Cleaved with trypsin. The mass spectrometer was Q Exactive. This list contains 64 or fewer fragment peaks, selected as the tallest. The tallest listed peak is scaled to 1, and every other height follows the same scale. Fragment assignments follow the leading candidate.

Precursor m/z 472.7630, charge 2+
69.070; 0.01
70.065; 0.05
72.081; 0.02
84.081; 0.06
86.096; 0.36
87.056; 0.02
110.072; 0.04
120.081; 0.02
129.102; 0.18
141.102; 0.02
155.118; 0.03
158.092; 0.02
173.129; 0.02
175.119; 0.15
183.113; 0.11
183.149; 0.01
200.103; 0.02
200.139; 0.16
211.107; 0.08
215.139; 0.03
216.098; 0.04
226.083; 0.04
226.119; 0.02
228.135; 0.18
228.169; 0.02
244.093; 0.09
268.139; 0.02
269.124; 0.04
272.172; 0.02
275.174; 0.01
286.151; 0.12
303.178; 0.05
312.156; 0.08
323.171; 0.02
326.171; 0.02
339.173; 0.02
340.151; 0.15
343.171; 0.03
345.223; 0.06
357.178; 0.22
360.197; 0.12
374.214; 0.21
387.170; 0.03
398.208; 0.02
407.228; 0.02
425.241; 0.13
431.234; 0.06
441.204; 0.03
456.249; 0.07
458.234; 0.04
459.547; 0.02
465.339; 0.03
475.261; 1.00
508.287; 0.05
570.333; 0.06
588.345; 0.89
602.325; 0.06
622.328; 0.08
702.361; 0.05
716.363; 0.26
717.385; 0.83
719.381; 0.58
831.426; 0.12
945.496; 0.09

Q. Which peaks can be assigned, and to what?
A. 175.119: y(1) | 303.178: y(2) | 374.214: y(3) | 475.261: y(4) | 588.345: y(5) | 717.385: y(6) | 831.426: y(7) | 228.135: b(2) | 357.178: b(3) | 158.092: y(1)-NH3 | 286.151: y(2)-NH3 | 458.234: y(4)-NH3 | 570.333: y(5)-H2O | 211.107: b(2)-NH3 | 340.151: b(3)-NH3 | 200.139: a(2) | 200.103: internal-AQ | 215.139: internal-LT | 216.098: internal-NE-CO | 226.083: internal-NE-H2O | 244.093: internal-NE | 86.096: imm. L/I | 87.056: imm. N

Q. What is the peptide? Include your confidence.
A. INELTAQR 0.99